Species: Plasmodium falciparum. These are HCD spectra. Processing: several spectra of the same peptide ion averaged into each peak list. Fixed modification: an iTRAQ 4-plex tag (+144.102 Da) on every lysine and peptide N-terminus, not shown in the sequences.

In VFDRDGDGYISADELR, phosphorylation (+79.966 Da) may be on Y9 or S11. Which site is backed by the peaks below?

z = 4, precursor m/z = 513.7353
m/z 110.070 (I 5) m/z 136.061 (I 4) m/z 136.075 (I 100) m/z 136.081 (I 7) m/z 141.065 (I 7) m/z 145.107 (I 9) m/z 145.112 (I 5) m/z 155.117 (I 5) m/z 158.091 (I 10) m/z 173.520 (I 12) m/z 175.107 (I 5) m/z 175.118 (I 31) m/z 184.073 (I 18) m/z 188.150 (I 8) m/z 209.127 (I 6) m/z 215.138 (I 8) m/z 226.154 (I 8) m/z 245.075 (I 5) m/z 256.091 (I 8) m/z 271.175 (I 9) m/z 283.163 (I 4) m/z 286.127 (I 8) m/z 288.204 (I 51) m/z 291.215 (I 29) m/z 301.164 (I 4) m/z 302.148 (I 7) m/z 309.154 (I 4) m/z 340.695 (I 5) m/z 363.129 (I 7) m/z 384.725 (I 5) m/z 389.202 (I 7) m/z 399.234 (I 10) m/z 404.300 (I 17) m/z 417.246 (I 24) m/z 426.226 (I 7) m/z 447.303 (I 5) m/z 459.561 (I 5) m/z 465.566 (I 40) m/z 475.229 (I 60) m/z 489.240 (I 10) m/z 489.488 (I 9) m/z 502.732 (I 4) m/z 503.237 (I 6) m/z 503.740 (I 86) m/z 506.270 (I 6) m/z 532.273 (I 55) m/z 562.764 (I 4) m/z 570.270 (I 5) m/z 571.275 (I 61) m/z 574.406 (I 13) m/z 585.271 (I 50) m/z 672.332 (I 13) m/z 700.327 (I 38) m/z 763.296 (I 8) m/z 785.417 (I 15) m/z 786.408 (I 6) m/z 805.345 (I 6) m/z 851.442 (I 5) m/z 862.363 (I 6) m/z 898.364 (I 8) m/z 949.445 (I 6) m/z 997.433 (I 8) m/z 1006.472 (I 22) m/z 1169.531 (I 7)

S11 carries the modification: VFDRDGDGYIS(ph)ADELR. Placement on S11 fits b9 2+ at 585.271 and b9 at 1169.531; placement on Y9 does not.

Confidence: 99%
Ion assignments: 136.075 [Imm-Y] | 503.740 [b8 2+] | 475.229 [b7 2+] | 532.273 [y4] | 288.204 [y2] | 585.271 [b9 2+] | 175.118 [y1] | 417.246 [y3] | 1006.472 [b8] | 785.417 [y7-H3PO4] | 672.332 [y6-H3PO4] | 399.234 [y3-H2O] | 489.240 [precursor-H3PO4 4+] | 158.091 [y1-NH3] | 489.488 [precursor-H3PO4 4+ 13C] | 271.175 [y2-NH3] | 145.107 [intact tag] | 1169.531 [b9] | 389.202 [b5 2+] | 506.270 [b3] | 949.445 [b7] | 786.408 [y7-H3PO4 13C] | 209.127 [y3 2+] | 245.075 [internal-DE]